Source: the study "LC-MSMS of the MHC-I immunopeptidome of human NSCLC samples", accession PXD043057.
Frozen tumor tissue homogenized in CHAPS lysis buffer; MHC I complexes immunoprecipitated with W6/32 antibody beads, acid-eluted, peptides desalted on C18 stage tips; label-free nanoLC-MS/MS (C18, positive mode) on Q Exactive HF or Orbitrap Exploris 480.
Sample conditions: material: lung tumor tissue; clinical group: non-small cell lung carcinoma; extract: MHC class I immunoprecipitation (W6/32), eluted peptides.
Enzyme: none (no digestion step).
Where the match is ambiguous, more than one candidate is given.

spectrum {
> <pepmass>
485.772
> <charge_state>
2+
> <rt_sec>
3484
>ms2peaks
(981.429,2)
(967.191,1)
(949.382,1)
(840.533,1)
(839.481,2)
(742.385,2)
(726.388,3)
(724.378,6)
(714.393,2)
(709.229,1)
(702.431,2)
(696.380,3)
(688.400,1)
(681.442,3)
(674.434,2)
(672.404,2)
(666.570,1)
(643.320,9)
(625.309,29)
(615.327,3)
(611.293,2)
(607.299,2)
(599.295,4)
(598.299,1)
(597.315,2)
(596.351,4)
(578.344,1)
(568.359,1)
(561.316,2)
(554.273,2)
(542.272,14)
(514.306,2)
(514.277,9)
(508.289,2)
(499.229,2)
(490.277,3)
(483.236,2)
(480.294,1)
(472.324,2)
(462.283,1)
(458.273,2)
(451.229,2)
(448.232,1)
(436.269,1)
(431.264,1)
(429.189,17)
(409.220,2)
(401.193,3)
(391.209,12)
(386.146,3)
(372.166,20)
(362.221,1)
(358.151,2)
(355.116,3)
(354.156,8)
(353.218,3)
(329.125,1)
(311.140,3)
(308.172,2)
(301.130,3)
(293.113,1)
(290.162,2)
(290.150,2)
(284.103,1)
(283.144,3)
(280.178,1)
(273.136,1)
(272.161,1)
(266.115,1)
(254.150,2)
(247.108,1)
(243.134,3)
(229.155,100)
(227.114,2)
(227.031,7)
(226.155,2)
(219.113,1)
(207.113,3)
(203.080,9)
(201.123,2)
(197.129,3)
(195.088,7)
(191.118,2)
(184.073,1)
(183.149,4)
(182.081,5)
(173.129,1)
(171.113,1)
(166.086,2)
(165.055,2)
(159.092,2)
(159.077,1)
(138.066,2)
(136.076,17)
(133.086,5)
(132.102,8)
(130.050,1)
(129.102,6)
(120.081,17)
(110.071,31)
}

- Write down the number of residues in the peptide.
  9 residues in total.

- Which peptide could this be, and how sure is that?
  AYHGLTVPL
How sure: very strong

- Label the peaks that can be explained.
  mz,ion
229.155,y2
110.071,immonium H
625.309,b6-H2O
372.166,b3
429.189,b4
136.076,immonium Y
542.272,b5
514.277,a5
643.320,b6
354.156,b3-H2O
132.102,y1
195.088,internal HG
724.378,b7-H2O
207.113,a2
615.327,a6
301.130,internal YH
197.129,internal VP
401.193,a4
308.172,internal HGL
742.385,b7
358.151,internal YHG
714.393,a7
409.220,internal HGLT
201.123,internal TV
254.150,internal GLT-H2O
272.161,internal GLT
173.129,internal TV-CO
273.136,internal YH-CO
171.113,internal GL

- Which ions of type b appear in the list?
  b3, b4, b5, b6 and b7.